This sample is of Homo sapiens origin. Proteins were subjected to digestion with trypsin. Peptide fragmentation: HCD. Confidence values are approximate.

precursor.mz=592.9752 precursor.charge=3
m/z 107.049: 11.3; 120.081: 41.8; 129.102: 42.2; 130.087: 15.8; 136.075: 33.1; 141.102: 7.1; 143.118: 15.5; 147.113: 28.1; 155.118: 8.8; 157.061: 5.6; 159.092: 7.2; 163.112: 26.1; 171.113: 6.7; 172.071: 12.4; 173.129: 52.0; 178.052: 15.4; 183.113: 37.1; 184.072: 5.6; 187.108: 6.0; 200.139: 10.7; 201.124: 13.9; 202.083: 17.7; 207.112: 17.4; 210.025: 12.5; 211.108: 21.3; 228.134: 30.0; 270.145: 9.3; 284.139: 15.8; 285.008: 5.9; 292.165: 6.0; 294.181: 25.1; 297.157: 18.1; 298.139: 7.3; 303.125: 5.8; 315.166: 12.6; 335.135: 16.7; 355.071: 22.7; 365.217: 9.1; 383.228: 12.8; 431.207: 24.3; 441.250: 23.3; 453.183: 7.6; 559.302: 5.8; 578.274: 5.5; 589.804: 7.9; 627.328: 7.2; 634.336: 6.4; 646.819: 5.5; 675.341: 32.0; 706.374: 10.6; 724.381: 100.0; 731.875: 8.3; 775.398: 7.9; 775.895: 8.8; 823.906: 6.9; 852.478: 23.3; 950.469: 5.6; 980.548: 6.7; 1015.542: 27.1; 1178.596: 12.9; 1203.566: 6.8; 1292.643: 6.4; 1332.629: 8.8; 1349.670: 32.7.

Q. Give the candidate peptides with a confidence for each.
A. LNSIGNYYKPWFFK
Match confidence: 0.99

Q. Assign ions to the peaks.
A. 147.113 (y1 +K), 294.181 (y2 +F), 441.250 (y3 +F), 627.328 (y4 +W), 724.381 (y5 +P), 852.478 (y6 +K), 1015.542 (y7 +Y), 1178.596 (y8 +Y), 589.804 (y8(2+)), 1292.643 (y9 +N), 646.819 (y9(2+)), 1349.670 (y10 +G), 675.341 (y10(2+)), 731.875 (y11(2+) +I), 775.398 (y12(2+) +S), 228.134 (b2 +LN), 315.166 (b3 +S), 129.102 (y1-H2O), 130.087 (y1-NH3), 1332.629 (y10-NH3), 823.906 (y13-NH3(2+)), 211.108 (b2-NH3), 297.157 (b3-H2O), 298.139 (b3-NH3), 200.139 (a2), 143.118 (internal IG-CO), 171.113 (internal IG), 172.071 (internal GN), 173.129 (internal SI-CO), 183.113 (internal SI-H2O), 184.072 (internal NS-H2O), 201.124 (internal SI), 202.083 (internal NS), 284.139 (internal PW), 292.165 (internal YK), 335.135 (internal GNY), 431.207 (internal PWF), 559.302 (internal KPWF), 578.274 (internal PWFF), 120.081 (F immonium), 136.075 (Y immonium), 159.092 (W immonium), 775.895 (y12(2+)+i)

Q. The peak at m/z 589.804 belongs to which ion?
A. The identity of the m/z 589.804 peak is y8(2+): the last 8 residues (YYKPWFFK), charge 2+.

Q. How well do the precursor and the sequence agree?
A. Calculated m/z: 592.9751; error: +0.1 ppm.

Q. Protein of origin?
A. Delta(24)-sterol reductase (DHCR24, Q15392), residues 293 to 306.